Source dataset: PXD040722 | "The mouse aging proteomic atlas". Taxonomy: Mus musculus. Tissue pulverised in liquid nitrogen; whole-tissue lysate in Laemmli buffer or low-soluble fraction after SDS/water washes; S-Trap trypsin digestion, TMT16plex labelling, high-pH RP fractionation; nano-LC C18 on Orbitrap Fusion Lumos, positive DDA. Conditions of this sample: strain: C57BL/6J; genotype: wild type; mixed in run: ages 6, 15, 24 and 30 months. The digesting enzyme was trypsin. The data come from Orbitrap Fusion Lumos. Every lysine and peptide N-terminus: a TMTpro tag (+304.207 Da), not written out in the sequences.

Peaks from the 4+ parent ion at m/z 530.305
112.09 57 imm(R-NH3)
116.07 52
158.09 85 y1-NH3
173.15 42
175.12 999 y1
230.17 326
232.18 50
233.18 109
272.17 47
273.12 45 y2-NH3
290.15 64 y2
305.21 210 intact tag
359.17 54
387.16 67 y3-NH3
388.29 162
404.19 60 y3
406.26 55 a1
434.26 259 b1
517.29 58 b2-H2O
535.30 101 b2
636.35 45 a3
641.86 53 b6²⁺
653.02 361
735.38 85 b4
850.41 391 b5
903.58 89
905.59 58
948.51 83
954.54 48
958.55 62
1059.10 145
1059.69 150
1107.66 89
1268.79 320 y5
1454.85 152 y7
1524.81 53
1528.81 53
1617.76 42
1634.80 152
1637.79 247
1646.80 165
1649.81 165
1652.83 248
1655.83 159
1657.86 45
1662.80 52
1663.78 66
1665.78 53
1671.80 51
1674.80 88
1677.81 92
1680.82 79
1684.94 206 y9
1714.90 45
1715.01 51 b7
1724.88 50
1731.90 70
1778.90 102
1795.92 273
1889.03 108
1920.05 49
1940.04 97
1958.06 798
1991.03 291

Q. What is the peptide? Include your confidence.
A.
  ETEADKKNDR (99%)